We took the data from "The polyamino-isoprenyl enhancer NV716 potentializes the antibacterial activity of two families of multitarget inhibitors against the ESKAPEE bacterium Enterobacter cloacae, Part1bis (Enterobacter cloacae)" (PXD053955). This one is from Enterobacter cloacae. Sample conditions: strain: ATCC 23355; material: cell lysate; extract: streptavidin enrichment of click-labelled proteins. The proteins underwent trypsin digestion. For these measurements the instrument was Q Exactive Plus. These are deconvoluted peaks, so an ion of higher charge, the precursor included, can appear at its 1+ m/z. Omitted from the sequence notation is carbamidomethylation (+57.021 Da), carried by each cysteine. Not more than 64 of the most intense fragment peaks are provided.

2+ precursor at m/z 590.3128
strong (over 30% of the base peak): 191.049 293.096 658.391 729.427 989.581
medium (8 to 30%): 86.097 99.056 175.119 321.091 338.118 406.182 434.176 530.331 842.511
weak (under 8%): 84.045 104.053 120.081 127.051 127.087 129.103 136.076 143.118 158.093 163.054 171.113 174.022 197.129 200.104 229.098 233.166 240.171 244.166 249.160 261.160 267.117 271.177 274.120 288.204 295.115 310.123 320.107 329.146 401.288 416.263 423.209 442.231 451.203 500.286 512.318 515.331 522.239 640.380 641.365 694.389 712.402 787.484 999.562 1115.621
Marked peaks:
- 84.05: imm E-H2O
- 86.10: imm L/I
- 104.05: imm M
- 120.08: imm F
- 158.09: y1-NH3
- 163.05: a1
- 175.12: y1
- 191.05: b1
- 200.10: internal AQ
- 233.17: internal FL-CO
- 261.16: internal FL
- 271.18: y2-NH3
- 274.12: b2-CH4SO
- 288.20: y2
- 310.12: a2
- 320.11: b2-H2O
- 329.15: internal AQE
- 338.12: b2
- 401.29: y3
- 423.21: a3
- 442.23: internal LAQE
- 451.20: b3
- 512.32: y4-H2O
- 522.24: b4
- 530.33: y4
- 640.38: y5-H2O
- 641.37: y5-NH3
- 658.39: y5
- 712.40: y6-NH3
- 729.43: y6
- 842.51: y7
- 989.58: y8
Putative peptide: (+43.01)-M(+15.99)FLAQEIIR (prob. 90%)
PTMs: carbamylation on the N-terminus and oxidation on M1 | Formula: C52H86N14O15S | Theoretical neutral mass: 1178.6118 Da | Backbone bonds with an ion: 8 of 8 | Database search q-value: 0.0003 | Protein's organism: Enterobacter cloacae | Neutral mass: 1178.611 Da | Order not fixed by the main ion series: none